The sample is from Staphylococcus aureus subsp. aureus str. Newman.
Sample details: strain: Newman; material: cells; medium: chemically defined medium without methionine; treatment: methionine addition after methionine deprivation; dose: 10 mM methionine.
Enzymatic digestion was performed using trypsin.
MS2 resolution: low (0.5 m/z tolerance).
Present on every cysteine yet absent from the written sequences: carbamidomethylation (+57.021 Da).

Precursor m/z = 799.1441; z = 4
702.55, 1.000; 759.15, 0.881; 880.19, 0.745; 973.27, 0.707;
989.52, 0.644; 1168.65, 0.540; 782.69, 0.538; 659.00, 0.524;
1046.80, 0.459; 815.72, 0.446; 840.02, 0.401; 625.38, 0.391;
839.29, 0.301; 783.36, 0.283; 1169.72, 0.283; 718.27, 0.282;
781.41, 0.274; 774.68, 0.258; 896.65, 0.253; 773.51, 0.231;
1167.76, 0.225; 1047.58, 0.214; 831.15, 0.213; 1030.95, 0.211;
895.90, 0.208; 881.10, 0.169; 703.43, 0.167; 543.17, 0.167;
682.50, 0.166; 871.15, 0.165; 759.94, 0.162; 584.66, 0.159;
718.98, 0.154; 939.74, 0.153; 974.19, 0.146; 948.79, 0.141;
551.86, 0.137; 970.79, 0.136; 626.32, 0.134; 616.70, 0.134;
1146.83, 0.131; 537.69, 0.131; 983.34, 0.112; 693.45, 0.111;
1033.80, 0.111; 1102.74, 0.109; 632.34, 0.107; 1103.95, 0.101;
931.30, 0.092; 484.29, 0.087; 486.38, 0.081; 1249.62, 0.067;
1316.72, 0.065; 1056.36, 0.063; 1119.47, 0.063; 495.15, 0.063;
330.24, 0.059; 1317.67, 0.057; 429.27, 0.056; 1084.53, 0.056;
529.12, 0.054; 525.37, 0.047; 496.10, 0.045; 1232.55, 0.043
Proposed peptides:
1) NNGGGHLNHSLFWELLSPNSEEKGTVVEK isolated at M+1 | 0.90
Modified residues: none | Elemental formula: C140H214N40O46 | Calculated monoisotopic mass: 3191.5636 Da | Share of listed intensity explained: 44%
Peak identities: 632.34 = y(6), 659.00 = b(18)+++ or y(12)++, 702.55 = y(13)++, 759.15 = y(14)++, 773.51 = b(14)-H2O++, 782.69 = b(14)++, 815.72 = y(15)++, 839.29 = b(15)++, 880.19 = y(16)++, 895.90 = b(16)++, 973.27 = y(17)++, 1046.80 = y(18)++, 1084.53 = b(11)-NH3, 1146.83 = y(20)++, 1316.72 = y(12), 1317.67 = y(12) M+1